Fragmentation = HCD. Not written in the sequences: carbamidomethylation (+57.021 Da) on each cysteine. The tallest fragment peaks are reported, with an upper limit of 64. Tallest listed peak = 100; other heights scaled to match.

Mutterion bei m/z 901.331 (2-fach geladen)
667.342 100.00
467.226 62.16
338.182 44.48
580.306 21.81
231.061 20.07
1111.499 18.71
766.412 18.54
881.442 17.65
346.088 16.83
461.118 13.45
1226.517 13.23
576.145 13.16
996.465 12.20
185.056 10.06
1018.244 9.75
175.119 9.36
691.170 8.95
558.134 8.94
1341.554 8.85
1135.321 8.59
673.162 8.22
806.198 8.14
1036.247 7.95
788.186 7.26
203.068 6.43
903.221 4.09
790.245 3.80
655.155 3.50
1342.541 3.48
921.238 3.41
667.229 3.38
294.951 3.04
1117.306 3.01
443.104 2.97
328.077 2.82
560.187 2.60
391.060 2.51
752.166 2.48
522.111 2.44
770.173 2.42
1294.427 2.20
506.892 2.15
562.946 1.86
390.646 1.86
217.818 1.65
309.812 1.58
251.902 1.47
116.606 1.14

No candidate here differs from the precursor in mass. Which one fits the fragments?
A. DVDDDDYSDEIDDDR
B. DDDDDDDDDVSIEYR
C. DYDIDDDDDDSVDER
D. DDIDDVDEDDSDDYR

Answer: B

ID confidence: 0.99
Annotated peaks: y1 = 175.119; a2 = 203.068; b2 = 231.061; b3-H2O = 328.077; y2 = 338.182; b3 = 346.088; b4-H2O = 443.104; b4 = 461.118; y3 = 467.226; b5-H2O = 558.134; b5 = 576.145; y4 = 580.306; y5 = 667.342; b6-H2O = 673.162; b6 = 691.170; y6 = 766.412; b7-H2O = 788.186; b7 = 806.198; y7 = 881.442; b8-H2O = 903.221; y8 = 996.465; b9-H2O = 1018.244; b9 = 1036.247; y9 = 1111.499; b10-H2O = 1117.306; b10 = 1135.321; y10 = 1226.517; y11 = 1341.554